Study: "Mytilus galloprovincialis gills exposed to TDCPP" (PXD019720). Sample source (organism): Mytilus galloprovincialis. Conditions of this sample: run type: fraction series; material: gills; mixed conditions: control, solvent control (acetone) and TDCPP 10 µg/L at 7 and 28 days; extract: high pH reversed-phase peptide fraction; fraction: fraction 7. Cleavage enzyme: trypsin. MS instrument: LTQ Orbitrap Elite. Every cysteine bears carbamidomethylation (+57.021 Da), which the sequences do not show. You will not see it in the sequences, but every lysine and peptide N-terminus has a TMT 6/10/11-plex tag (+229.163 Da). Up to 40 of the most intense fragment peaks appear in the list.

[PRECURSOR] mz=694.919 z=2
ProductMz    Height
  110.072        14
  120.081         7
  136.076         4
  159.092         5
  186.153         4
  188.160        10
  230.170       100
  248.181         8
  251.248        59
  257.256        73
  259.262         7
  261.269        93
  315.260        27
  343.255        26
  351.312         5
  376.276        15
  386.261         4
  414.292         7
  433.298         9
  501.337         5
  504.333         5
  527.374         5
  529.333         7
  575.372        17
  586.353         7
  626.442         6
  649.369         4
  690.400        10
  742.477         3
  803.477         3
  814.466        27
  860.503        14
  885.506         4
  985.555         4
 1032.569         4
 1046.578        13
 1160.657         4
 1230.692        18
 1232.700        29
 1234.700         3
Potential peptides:
1. LWGLDAQK: almost certain, 99%
Chemical formula: C59[13C]8H107N13[15N]2O16
Bond coverage: 7 of 7
What each peak is:
* 230.170 = cleaved tag
* 814.466 = b5
* 315.260 = a1
* 343.255 = b1
* 575.372 = y3
* 376.276 = y1
* 860.503 = y6
* 1046.578 = y7
* 690.400 = y4
* 586.353 = b3
* 529.333 = b2
* 504.333 = y2
* 159.092 = immonium W
* 501.337 = a2
* 885.506 = b6
* 803.477 = y5